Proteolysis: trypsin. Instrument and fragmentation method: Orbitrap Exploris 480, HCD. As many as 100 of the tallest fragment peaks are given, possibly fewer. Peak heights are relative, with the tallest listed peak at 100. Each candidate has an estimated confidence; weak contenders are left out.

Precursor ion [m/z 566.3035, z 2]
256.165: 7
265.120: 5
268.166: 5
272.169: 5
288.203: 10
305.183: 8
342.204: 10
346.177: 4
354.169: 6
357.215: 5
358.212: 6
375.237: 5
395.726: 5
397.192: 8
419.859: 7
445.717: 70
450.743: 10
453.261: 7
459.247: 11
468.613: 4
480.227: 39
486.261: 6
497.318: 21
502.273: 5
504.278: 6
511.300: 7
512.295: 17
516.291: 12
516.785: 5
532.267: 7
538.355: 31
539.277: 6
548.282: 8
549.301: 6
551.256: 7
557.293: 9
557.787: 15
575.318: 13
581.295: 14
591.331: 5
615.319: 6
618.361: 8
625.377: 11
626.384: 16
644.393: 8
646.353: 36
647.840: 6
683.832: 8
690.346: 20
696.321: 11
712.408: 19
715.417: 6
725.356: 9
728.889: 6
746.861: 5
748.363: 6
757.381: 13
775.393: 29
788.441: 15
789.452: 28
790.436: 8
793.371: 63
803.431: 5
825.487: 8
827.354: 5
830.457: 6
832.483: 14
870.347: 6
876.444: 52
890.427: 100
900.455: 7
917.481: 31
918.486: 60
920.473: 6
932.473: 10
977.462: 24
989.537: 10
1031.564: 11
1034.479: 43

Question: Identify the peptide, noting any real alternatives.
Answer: AALTEAAESLR (confidence 99%)

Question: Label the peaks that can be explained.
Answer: b(3) = 256.17, y(2) = 288.20, b(4) = 357.22, y(3)-17 = 358.21, y(3) = 375.24, b(5) = 486.26, y(4) = 504.28, b(6)-18 = 539.28, b(6) = 557.29, precursor-17^2+ = 557.79, y(5) = 575.32, y(6) = 646.35, b(8) = 757.38, y(7) = 775.39, y(8) = 876.44, y(9) = 989.54

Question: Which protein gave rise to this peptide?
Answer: Co-chaperone protein HscB homolog (hscB, Q1D2G3), residues 141 to 151.

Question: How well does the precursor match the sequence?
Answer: From the calculated m/z, 566.3039, an error of -0.6 ppm follows.

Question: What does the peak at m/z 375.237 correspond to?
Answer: m/z 375.237 corresponds to y(3), i.e. the last 3 residues (SLR), charge 1+.

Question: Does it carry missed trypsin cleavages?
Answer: There are none.